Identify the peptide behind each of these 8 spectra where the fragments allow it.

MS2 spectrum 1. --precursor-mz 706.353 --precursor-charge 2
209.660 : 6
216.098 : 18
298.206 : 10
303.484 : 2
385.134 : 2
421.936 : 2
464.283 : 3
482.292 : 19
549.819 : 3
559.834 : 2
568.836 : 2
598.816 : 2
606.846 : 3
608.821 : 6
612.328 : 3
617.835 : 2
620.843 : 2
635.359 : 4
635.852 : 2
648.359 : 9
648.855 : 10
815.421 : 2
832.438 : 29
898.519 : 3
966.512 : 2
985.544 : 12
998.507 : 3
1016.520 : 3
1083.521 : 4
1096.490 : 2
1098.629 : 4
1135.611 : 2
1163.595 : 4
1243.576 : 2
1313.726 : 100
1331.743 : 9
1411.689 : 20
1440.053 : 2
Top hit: TNLSGR[Label:13C(6)]QS[Phospho]PSFK[Label:2H(4)] (confidence 99%)
Chemical formula: C50[13C]6H89[2H]4N18O22P
Matched intensity: 46%
Observed mass: 1410.691 Da
Order taken from the database: T1-N2, S4-R6, Q7-S8, P9-S10, F11-K12
Identified fragments:
209.660 : 6 ?
216.098 : 18 b2
298.206 : 10 y2
303.484 : 2 ?
385.134 : 2 ?
421.936 : 2 ?
464.283 : 3 y4-H2O
482.292 : 19 y4
549.819 : 3 y10-H3PO4++
559.834 : 2 ?
568.836 : 2 ?
598.816 : 2 y10++
606.846 : 3 y11-H3PO4++
608.821 : 6 ?
612.328 : 3 ?
617.835 : 2 ?
620.843 : 2 ?
635.359 : 4 b6
635.852 : 2 ?
648.359 : 9 ?
648.855 : 10 ?
815.421 : 2 ?
832.438 : 29 b8-H3PO4
898.519 : 3 y8-H3PO4
966.512 : 2 ?
985.544 : 12 y9-H3PO4
998.507 : 3 ?
1016.520 : 3 b10-H3PO4
1083.521 : 4 y9
1096.490 : 2 b10-H2O
1098.629 : 4 y10-H3PO4
1135.611 : 2 ?
1163.595 : 4 b11-H3PO4
1243.576 : 2 b11-H2O
1313.726 : 100 ?
1331.743 : 9 ?
1411.689 : 20 parent
1440.053 : 2 ?

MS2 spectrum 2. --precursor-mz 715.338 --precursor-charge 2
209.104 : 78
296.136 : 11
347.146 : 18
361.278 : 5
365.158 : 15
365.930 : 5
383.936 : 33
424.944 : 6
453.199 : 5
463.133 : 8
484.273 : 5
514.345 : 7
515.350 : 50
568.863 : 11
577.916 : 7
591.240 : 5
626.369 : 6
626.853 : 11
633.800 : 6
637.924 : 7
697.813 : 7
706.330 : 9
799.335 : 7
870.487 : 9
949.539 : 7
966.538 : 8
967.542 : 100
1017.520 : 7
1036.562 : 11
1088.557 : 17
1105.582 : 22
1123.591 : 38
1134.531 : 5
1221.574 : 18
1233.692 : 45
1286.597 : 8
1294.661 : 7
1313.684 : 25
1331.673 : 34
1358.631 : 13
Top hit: AHSS[Phospho]PPEEPGPLK[Label:2H(4)] (confidence 99%)
Chemical formula: C59H89[2H]4N16O23P
Matched intensity: 56%
Observed mass: 1428.661 Da
Order taken from the database: P6-E8, P9-G10, P11-K13
Identified fragments:
209.104 : 78 b2
296.136 : 11 b3
347.146 : 18 ?
361.278 : 5 y3
365.158 : 15 b4-H3PO4
365.930 : 5 ?
383.936 : 33 ?
424.944 : 6 ?
453.199 : 5 int PPEE
463.133 : 8 b4
484.273 : 5 y9++
514.345 : 7 ?
515.350 : 50 y5
568.863 : 11 ?
577.916 : 7 ?
591.240 : 5 ?
626.369 : 6 ?
626.853 : 11 ?
633.800 : 6 ?
637.924 : 7 ?
697.813 : 7 ?
706.330 : 9 parent-H2O++
799.335 : 7 ?
870.487 : 9 y8
949.539 : 7 y9-H2O
966.538 : 8 ?
967.542 : 100 y9
1017.520 : 7 ?
1036.562 : 11 y10-H3PO4
1088.557 : 17 ?
1105.582 : 22 ?
1123.591 : 38 y11-H3PO4
1134.531 : 5 y10
1221.574 : 18 y11
1233.692 : 45 ?
1286.597 : 8 ?
1294.661 : 7 ?
1313.684 : 25 ?
1331.673 : 34 ?
1358.631 : 13 y12

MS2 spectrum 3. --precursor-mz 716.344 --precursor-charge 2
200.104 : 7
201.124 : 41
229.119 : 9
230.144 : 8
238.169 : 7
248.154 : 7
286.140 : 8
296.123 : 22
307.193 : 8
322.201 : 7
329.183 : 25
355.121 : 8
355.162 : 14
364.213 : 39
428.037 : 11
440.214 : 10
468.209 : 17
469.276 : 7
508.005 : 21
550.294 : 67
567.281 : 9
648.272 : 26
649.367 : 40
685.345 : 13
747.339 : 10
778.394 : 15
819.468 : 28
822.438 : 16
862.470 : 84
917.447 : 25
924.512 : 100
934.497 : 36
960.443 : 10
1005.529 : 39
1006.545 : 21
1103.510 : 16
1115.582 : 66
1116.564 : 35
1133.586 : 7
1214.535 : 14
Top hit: SIQADGLVWGS[Phospho]SK[Label:2H(4)] (confidence 85%); or SIQADGLVWGSS[Phospho]K[Label:2H(4)] (confidence 15%)
Too few site-determining ions to place the modification firmly.
Chemical formula: C59H91[2H]4N16O23P
Matched intensity: 50%
Observed mass: 1430.673 Da
Order taken from the database: S1-I2, A4-D5, G6-L7, W9-S11, S12-K13
Identified fragments for the first candidate:
200.104 : 7 int QA
201.124 : 41 b2
229.119 : 9 ?
230.144 : 8 ?
238.169 : 7 y2
248.154 : 7 ?
286.140 : 8 int DGL
296.123 : 22 ?
307.193 : 8 y3-H3PO4
322.201 : 7 ?
329.183 : 25 b3
355.121 : 8 ?
355.162 : 14 ?
364.213 : 39 y4-H3PO4
428.037 : 11 ?
440.214 : 10 ?
468.209 : 17 ?
469.276 : 7 ?
508.005 : 21 ?
550.294 : 67 y5-H3PO4
567.281 : 9 ?
648.272 : 26 y5
649.367 : 40 y6-H3PO4
685.345 : 13 b7
747.339 : 10 y6
778.394 : 15 ?
819.468 : 28 y8-H3PO4
822.438 : 16 ?
862.470 : 84 ?
917.447 : 25 y8
924.512 : 100 ?
934.497 : 36 y9-H3PO4
960.443 : 10 ?
1005.529 : 39 y10-H3PO4
1006.545 : 21 y10-H3PO4 M+1
1103.510 : 16 y10
1115.582 : 66 ?
1116.564 : 35 ?
1133.586 : 7 y11-H3PO4
1214.535 : 14 y11-NH3

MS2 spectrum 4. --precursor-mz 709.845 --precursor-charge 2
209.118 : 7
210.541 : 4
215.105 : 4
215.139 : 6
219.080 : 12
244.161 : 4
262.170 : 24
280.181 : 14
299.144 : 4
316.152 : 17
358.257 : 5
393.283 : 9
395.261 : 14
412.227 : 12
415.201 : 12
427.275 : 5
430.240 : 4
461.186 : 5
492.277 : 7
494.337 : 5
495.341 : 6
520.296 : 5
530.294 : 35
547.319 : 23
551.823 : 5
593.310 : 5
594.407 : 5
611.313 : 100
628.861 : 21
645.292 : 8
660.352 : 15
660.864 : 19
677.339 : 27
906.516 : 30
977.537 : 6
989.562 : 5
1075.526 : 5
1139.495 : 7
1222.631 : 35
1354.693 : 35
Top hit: AM[Oxidation]LT[Phospho]PK[Label:2H(4)]PAGGDEK[Label:2H(4)] (confidence 90%)
Chemical formula: C56H88[2H]8N15O23PS
Matched intensity: 26%
Observed mass: 1417.675 Da
Order taken from the database: A1-M2, L3-T4, P5-K6, P7-D11, E12-K13
Identified fragments:
209.118 : 7 ?
210.541 : 4 ?
215.105 : 4 ?
215.139 : 6 ?
219.080 : 12 b2
244.161 : 4 ?
262.170 : 24 y2-H2O
280.181 : 14 y2
299.144 : 4 ?
316.152 : 17 ?
358.257 : 5 ?
393.283 : 9 ?
395.261 : 14 ?
412.227 : 12 ?
415.201 : 12 b4-H3PO4
427.275 : 5 ?
430.240 : 4 ?
461.186 : 5 ?
492.277 : 7 ?
494.337 : 5 ?
495.341 : 6 ?
520.296 : 5 ?
530.294 : 35 ?
547.319 : 23 ?
551.823 : 5 y11-H3PO4++
593.310 : 5 ?
594.407 : 5 ?
611.313 : 100 ?
628.861 : 21 ?
645.292 : 8 ?
660.352 : 15 ?
660.864 : 19 parent-H3PO4++
677.339 : 27 y7
906.516 : 30 y9
977.537 : 6 ?
989.562 : 5 ?
1075.526 : 5 b11-CH4SO
1139.495 : 7 ?
1222.631 : 35 ?
1354.693 : 35 ?

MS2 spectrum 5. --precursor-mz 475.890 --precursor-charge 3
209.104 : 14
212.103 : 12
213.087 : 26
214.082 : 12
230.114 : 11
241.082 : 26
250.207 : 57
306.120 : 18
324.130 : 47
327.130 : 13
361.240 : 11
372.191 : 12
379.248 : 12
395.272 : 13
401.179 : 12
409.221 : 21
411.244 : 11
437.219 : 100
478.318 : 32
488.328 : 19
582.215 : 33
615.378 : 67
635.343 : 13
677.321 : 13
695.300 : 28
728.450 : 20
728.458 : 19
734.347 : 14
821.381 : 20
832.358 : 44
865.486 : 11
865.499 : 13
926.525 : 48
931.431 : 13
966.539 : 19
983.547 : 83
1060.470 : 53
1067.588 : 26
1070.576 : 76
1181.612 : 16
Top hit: QES[Phospho]GSEIHVEVK[Label:2H(4)] (confidence 75%); or QESGS[Phospho]EIHVEVK[Label:2H(4)] (confidence 20%)
Too few site-determining ions to place the modification firmly.
Observed mass: 1424.648 Da
Identified fragments for the first candidate:
209.104 : 14 ?
212.103 : 12 ?
213.087 : 26 ?
214.082 : 12 ?
230.114 : 11 a2
241.082 : 26 b2-NH3
250.207 : 57 y2
306.120 : 18 ?
324.130 : 47 ?
327.130 : 13 b3-H3PO4
361.240 : 11 y3-H2O
372.191 : 12 ?
379.248 : 12 y3
395.272 : 13 ?
401.179 : 12 ?
409.221 : 21 ?
411.244 : 11 ?
437.219 : 100 ?
478.318 : 32 y4
488.328 : 19 ?
582.215 : 33 ?
615.378 : 67 y5
635.343 : 13 ?
677.321 : 13 ?
695.300 : 28 ?
728.450 : 20 ?
728.458 : 19 y6
734.347 : 14 ?
821.381 : 20 ?
832.358 : 44 ?
865.486 : 11 ?
865.499 : 13 ?
926.525 : 48 y8-H2O
931.431 : 13 ?
966.539 : 19 ?
983.547 : 83 y9-H2O
1060.470 : 53 ?
1067.588 : 26 ?
1070.576 : 76 y10-H3PO4
1181.612 : 16 ?

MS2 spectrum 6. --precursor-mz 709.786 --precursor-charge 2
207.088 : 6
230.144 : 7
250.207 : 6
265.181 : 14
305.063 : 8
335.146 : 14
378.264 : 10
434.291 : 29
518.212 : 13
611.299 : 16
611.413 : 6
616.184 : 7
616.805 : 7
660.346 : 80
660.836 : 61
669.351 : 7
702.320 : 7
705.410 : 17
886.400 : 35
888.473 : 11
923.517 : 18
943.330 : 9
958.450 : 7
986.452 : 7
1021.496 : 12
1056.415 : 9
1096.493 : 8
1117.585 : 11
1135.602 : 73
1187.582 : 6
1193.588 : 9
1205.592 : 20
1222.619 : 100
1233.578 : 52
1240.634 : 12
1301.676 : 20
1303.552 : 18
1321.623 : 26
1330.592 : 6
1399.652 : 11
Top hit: S[Phospho]HQNS[Phospho]PTELNK[Label:2H(4)] (confidence 99%)
Chemical formula: C51H81[2H]4N17O26P2
Matched intensity: 15%
Observed mass: 1417.557 Da
Order taken from the database: S1-H2, N4-S5, P6-E8, N10-K11
Identified fragments:
207.088 : 6 b2-H3PO4
230.144 : 7 ?
250.207 : 6 ?
265.181 : 14 y2
305.063 : 8 b2
335.146 : 14 b3-H3PO4
378.264 : 10 y3
434.291 : 29 ?
518.212 : 13 ?
611.299 : 16 ?
611.413 : 6 ?
616.184 : 7 b5-H3PO4
616.805 : 7 ?
660.346 : 80 ?
660.836 : 61 ?
669.351 : 7 ?
702.320 : 7 ?
705.410 : 17 y6
886.400 : 35 ?
888.473 : 11 y8-H3PO4
923.517 : 18 ?
943.330 : 9 b8-H3PO4
958.450 : 7 ?
986.452 : 7 y8
1021.496 : 12 ?
1056.415 : 9 b9-H3PO4
1096.493 : 8 y9-H2O
1117.585 : 11 ?
1135.602 : 73 ?
1187.582 : 6 ?
1193.588 : 9 ?
1205.592 : 20 ?
1222.619 : 100 ?
1233.578 : 52 ?
1240.634 : 12 ?
1301.676 : 20 ?
1303.552 : 18 ?
1321.623 : 26 ?
1330.592 : 6 ?
1399.652 : 11 ?

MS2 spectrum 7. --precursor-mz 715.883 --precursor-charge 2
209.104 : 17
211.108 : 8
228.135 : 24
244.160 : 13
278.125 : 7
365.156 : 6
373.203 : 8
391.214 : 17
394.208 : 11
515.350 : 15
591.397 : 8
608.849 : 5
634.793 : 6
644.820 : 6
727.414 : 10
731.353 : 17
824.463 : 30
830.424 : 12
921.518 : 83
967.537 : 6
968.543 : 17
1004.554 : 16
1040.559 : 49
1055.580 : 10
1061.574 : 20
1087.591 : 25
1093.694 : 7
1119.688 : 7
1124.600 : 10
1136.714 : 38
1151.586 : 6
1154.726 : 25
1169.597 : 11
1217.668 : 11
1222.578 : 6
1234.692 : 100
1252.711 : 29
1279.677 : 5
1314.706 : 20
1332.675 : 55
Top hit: EK[Label:2H(4)]EPIVGSTDYGK[Label:2H(4)] (confidence 90%)
Chemical formula: C62H91[2H]8N15O23
Matched intensity: 17%
Observed mass: 1429.751 Da
Order taken from the database: E1-K2, P4-I5, G7-K13
Identified fragments:
209.104 : 17 ?
211.108 : 8 ?
228.135 : 24 ?
244.160 : 13 b2-H2O
278.125 : 7 ?
365.156 : 6 ?
373.203 : 8 b3-H2O
391.214 : 17 b3
394.208 : 11 ?
515.350 : 15 ?
591.397 : 8 ?
608.849 : 5 ?
634.793 : 6 ?
644.820 : 6 ?
727.414 : 10 ?
731.353 : 17 y7
824.463 : 30 ?
830.424 : 12 y8
921.518 : 83 ?
967.537 : 6 ?
968.543 : 17 ?
1004.554 : 16 ?
1040.559 : 49 y10
1055.580 : 10 ?
1061.574 : 20 ?
1087.591 : 25 ?
1093.694 : 7 ?
1119.688 : 7 ?
1124.600 : 10 ?
1136.714 : 38 ?
1151.586 : 6 y11-H2O
1154.726 : 25 ?
1169.597 : 11 y11
1217.668 : 11 ?
1222.578 : 6 ?
1234.692 : 100 ?
1252.711 : 29 ?
1279.677 : 5 ?
1314.706 : 20 ?
1332.675 : 55 ?

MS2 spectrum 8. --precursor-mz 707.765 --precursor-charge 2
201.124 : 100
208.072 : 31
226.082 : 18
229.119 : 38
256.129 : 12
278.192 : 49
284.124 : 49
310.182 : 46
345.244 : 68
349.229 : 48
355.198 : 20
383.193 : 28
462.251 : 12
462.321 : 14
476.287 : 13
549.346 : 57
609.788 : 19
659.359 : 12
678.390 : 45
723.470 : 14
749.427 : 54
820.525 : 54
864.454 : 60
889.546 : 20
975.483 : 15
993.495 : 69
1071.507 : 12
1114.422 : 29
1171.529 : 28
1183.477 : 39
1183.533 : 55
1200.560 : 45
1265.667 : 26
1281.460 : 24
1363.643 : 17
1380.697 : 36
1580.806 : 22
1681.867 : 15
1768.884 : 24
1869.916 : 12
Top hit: S[Phospho]SS[Phospho]EDAESLAPR[Label:13C(6)] (confidence 40%); or SS[Phospho]S[Phospho]EDAESLAPR[Label:13C(6)] (confidence 30%); or S[Phospho]S[Phospho]SEDAESLAPR[Label:13C(6)] (confidence 30%)
Too few site-determining ions to place the modification firmly.
Observed mass: 1413.515 Da
Identified fragments for the first candidate:
201.124 : 100 ?
208.072 : 31 ?
226.082 : 18 ?
229.119 : 38 ?
256.129 : 12 ?
278.192 : 49 y2
284.124 : 49 ?
310.182 : 46 ?
345.244 : 68 ?
349.229 : 48 y3
355.198 : 20 ?
383.193 : 28 ?
462.251 : 12 ?
462.321 : 14 ?
476.287 : 13 ?
549.346 : 57 y5
609.788 : 19 ?
659.359 : 12 ?
678.390 : 45 y6
723.470 : 14 ?
749.427 : 54 y7
820.525 : 54 ?
864.454 : 60 y8
889.546 : 20 ?
975.483 : 15 y9-H2O
993.495 : 69 y9
1071.507 : 12 ?
1114.422 : 29 ?
1171.529 : 28 ?
1183.477 : 39 ?
1183.533 : 55 ?
1200.560 : 45 ?
1265.667 : 26 ?
1281.460 : 24 ?
1363.643 : 17 ?
1380.697 : 36 ?
1580.806 : 22 ?
1681.867 : 15 ?
1768.884 : 24 ?
1869.916 : 12 ?

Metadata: The sample analysed here came from Homo sapiens. Digestion was done with trypsin. Instrument: Q Exactive HF-X. Peaks come from MaxQuant's processed lists, in which most multiply charged fragments are given as 1+.